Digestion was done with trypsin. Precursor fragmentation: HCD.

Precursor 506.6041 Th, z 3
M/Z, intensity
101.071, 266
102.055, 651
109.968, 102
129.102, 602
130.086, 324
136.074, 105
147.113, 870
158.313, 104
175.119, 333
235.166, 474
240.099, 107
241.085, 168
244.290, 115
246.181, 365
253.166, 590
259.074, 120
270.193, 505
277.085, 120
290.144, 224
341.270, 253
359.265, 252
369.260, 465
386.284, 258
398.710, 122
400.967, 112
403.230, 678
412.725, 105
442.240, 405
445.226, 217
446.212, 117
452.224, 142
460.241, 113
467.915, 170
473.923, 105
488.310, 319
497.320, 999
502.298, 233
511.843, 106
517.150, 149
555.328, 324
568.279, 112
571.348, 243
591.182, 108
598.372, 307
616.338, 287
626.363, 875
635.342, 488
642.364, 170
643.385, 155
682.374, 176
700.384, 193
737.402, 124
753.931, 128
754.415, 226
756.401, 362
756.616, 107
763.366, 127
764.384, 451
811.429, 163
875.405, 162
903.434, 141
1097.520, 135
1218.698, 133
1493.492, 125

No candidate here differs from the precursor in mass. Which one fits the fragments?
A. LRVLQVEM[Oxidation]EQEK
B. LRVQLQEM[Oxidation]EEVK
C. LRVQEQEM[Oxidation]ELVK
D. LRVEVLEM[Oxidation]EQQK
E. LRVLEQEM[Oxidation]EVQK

Choose C, LRVQEQEM[Oxidation]ELVK. b and y ions matched to peaks: 3 for A, 5 for B, 12 for C, 4 for D and 3 for E.

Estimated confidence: 99%
Fragment annotation: 497.320 b4; 626.363 b5; 147.113 y1; 102.055 imm E; 129.102 y1-H2O; 253.166 b2-NH3; 270.193 b2; 635.342 y5; 369.260 b3; 764.384 y6; 442.240 b7++; 246.181 y2; 130.086 y1-NH3; 488.310 y4; 101.071 imm Q; 341.270 a3; 359.265 y3; 571.348 y5-CH4SO; 754.415 b6; 700.384 y6-CH4SO; 875.405 y7-NH3; 737.402 b6-NH3; 277.085 int(EM[Oxidation]); 259.074 int(EM[Oxidation]-H2O)